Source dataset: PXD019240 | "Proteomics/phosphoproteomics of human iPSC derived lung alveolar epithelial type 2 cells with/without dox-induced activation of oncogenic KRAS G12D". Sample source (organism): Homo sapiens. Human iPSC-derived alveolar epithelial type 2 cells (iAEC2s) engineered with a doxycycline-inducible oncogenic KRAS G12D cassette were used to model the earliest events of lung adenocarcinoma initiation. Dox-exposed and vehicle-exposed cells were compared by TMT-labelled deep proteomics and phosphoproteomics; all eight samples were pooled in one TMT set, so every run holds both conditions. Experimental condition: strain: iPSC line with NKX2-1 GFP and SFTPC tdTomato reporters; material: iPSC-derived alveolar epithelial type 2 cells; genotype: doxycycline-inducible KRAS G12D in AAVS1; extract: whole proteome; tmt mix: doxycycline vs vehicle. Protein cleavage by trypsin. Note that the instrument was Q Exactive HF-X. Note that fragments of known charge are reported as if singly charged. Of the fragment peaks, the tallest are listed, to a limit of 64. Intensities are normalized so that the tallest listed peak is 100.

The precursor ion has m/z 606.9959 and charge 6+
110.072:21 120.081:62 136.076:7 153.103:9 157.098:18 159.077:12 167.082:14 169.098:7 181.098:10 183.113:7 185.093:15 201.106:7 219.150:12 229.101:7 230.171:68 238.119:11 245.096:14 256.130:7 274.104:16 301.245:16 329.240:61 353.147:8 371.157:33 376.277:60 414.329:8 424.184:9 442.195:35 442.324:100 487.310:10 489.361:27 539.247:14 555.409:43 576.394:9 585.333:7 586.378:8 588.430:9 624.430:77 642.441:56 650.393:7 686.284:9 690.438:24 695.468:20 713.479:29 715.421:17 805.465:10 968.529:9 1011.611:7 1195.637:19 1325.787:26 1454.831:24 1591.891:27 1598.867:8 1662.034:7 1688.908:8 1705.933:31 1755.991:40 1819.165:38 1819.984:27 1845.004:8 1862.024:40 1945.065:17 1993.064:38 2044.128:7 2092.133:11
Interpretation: (tmt)-VIISAPSADAPM(ox)FVMGVNHEK(tmt)YDNSLK(tmt) (65%); (tmt)-VIISAPSADAPMFVM(ox)GVNHEK(tmt)YDNSLK(tmt) (35%)
From protein: Glyceraldehyde-3-phosphate dehydrogenase (GAPDH, P04406)
Neutral mass: 3635.932 Da
Annotated peaks (best match): H immonium at 110.072 | F immonium at 120.081 | Y immonium at 136.076 | internal-GV at 157.098 | internal-SA at 159.077 | internal-PS-H2O at 167.082 | internal-AP at 169.098 | internal-PS at 185.093 | tag ion at 230.171 | internal-SAP-H2O at 238.119 | internal-PM(ox) at 245.096 | internal-SAP at 256.130 | internal-SAD at 274.104 | a1 at 301.245 | b1 at 329.240 | internal-PSAD at 371.157 | y1 at 376.277 | a2 at 414.329 | internal-PSADA at 442.195 | b2 at 442.324 | internal-EK(tmt) at 487.310 | y2 at 489.361 | internal-PSADAP at 539.247 | b3 at 555.409 | y3 at 576.394 | b4-H2O at 624.430 | b4 at 642.441 | y4 at 690.438 | b5-H2O at 695.468 | b5 at 713.479 | y5 at 805.465 | y6 at 968.529 | y7 at 1325.787 | y8 at 1454.831 | y9 at 1591.891 | y10-NH3 at 1688.908 | y10 at 1705.933 | y12-NH3 at 1845.004 | y12 at 1862.024 | y13 at 1993.064 | y14 at 2092.133